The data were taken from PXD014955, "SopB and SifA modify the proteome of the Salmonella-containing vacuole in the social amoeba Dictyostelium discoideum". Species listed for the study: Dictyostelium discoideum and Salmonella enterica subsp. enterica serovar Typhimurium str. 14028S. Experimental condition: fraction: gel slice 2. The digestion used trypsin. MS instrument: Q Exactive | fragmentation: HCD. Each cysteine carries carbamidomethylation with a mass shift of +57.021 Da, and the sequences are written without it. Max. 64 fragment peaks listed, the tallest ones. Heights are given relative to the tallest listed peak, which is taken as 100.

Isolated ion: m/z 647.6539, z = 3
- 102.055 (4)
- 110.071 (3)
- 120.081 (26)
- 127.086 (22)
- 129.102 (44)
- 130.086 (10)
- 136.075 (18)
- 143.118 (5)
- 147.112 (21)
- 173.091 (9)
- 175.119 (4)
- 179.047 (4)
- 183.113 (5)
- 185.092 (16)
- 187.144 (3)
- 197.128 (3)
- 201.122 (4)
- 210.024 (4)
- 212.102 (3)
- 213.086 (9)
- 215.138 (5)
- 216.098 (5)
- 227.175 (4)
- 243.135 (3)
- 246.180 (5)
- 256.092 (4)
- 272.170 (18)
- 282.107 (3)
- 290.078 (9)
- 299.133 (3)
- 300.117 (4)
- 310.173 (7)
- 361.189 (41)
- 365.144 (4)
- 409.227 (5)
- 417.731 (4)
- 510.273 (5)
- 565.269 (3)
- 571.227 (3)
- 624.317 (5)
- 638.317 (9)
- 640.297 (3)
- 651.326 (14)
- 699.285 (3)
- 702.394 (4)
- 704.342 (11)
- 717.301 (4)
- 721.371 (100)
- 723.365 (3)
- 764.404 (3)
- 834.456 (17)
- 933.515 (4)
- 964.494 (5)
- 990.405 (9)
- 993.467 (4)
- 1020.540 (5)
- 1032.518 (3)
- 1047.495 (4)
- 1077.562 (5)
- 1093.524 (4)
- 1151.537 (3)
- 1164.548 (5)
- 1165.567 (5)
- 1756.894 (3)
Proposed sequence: DPSTTSQFGSVLPNTHPR
Estimated confidence: 99%
Formula: C83H129N25O29; Theoretical neutral mass: 1939.9388 Da; Precursor mass error: +0.5 ppm; Bond coverage: 13 of 17; Source protein: Serine/threonine-protein kinase tor (tor, Q86C65); Position in protein: 1562-1579; Organism: Dictyostelium discoideum; Precursor neutral mass: 1939.940 Da; Order not shown by the fragments: D1-P2, T4-Q7
Peak annotations: imm H = 110.071 | imm F = 120.081 | y1 = 175.119 | a2 = 185.092 | int PN = 212.102 | b2 = 213.086 | int SQ = 216.098 | y2 = 272.170 | b3-H2O = 282.107 | b3 = 300.117 | y6 2+ = 361.189 | y3 = 409.227 | y7 2+ = 417.731 | y4 = 510.273 | b6-H2O = 571.227 | y5 = 624.317 | b7-H2O = 699.285 | y6-NH3 = 704.342 | b7 = 717.301 | y6 = 721.371 | y7 = 834.456 | y8 = 933.515 | b10-H2O = 990.405 | y9 = 1020.540 | y10 = 1077.562